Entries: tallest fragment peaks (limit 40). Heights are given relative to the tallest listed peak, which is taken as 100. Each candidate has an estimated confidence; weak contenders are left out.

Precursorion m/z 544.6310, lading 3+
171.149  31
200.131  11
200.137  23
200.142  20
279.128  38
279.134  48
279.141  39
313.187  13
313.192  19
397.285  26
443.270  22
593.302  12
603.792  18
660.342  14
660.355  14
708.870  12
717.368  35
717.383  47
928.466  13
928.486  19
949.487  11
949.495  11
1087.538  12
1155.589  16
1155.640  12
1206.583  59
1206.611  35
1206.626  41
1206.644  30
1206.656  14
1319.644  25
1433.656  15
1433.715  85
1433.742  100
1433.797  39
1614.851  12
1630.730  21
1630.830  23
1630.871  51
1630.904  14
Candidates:
1. VVNIGAEDLKEGKPY | 90%
Modifications: none
Molecular formula: C73H118N18O24
Monoisotopic mass: 1630.8566 Da
Precursor mass error: +8.9 ppm
Explained intensity: 44%
Bond coverage: 6 of 14
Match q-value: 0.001
Protein's organism: Homo sapiens
Measured neutral mass: 1630.871 Da
Explained peaks:
m/z 171.149: a2
m/z 279.134: y2
m/z 313.187: b3
m/z 593.302: y5
m/z 603.792: y11 2+
m/z 660.342: y12 2+
m/z 708.870: y13-NH3 2+
m/z 717.368: y13 2+
m/z 717.383: b14-NH3 2+
m/z 949.495: y8
m/z 1206.611: y11
m/z 1319.644: y12
m/z 1433.715: y13
m/z 1433.742: b14-NH3

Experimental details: Origin (species): Homo sapiens. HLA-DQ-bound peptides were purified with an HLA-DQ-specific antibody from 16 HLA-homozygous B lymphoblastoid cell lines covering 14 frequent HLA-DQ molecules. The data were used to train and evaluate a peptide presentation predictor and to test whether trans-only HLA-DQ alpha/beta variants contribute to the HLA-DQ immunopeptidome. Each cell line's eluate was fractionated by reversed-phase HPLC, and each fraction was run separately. These peptides were analyzed without prior protease digestion. Mass spectrometer: TripleTOF 5600.